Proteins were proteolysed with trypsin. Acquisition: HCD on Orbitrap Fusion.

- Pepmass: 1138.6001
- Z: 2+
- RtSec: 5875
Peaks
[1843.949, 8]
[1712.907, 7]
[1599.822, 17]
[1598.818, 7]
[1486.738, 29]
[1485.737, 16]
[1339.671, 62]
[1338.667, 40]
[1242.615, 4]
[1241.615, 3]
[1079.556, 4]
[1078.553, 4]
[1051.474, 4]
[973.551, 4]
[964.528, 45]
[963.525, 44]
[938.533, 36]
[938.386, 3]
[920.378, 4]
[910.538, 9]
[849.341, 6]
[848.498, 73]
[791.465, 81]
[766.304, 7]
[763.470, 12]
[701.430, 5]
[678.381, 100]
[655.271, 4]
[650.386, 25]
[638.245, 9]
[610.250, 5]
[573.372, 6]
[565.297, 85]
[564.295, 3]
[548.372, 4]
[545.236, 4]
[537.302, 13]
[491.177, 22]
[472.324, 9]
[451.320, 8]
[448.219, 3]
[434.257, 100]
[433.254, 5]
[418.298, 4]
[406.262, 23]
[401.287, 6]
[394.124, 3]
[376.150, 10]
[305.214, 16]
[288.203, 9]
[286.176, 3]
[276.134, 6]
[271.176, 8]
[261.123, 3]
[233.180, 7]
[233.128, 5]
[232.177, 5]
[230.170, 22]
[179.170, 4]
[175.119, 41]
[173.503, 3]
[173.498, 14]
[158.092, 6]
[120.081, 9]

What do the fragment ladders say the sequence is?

Precursor m/z = 1138.6001, charge = 2+, neutral mass = 2275.186 Da.

y series from the C-terminal end, starting value H2O + H+ (19.018):
y1 175.119: +156.101 = R
y2 288.203: +113.084 = L/I
y3 401.287: +113.084 = L/I
y4 472.324: +71.037 = A
y5 573.372: +101.048 = T
y6 701.430: +128.058 = Q
y7 848.498: +147.068 = F
y8 963.525: +115.027 = D
y9 1078.553: +115.028 = D
y10 1241.615: +163.062 = Y
y11 1338.667: +97.052 = P
y12 1485.737: +147.070 = F
y13 1598.818: +113.081 = L/I
Going from the last y ion to the whole peptide (MH+): 677.37 = a stretch of undetermined residues

b series, read from the N-terminus, starting from a proton (1.007):
b1 434.257: +433.250 = E with the terminal +304.21
b2 565.297: +131.040 = M
b3 678.381: +113.084 = L/I
b4 791.465: +113.084 = L/I
b5 938.533: +147.068 = F

Peptide matched to the spectrum: [+304.2071]-EMLLFPYDDFQTAILR, computed mass 2275.188 Da. The steps do not tell L from I, so the letters chosen there are not shown by the ladders.

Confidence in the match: 99%
Marked peaks: imm(F) at 120.081; y1-NH3 at 158.092; y1 at 175.119; int(PY-CO) at 233.128; int(PY) at 261.123; y2-NH3 at 271.176; int(FQ) at 276.134; int(TAI) at 286.176; y2 at 288.203; whole tag at 305.214; int(PYD) at 376.150; int(YDD) at 394.124; y3 at 401.287; a1 at 406.262; b1 at 434.257; int(FQTA) at 448.219; y4 at 472.324; int(PYDD) at 491.177; a2 at 537.302; b2 at 565.297; y5 at 573.372; int(PYDDF) at 638.245; a3 at 650.386; b3 at 678.381; y6 at 701.430; a4 at 763.470; int(PYDDFQ) at 766.304; b4 at 791.465; y7 at 848.498; a5 at 910.538; b5 at 938.533; y8 at 963.525; y8 13C at 964.528; y9 at 1078.553; y9 13C at 1079.556; y10 at 1241.615; y10 13C at 1242.615; y11 at 1338.667; y11 13C at 1339.671; y12 at 1485.737; y13 at 1598.818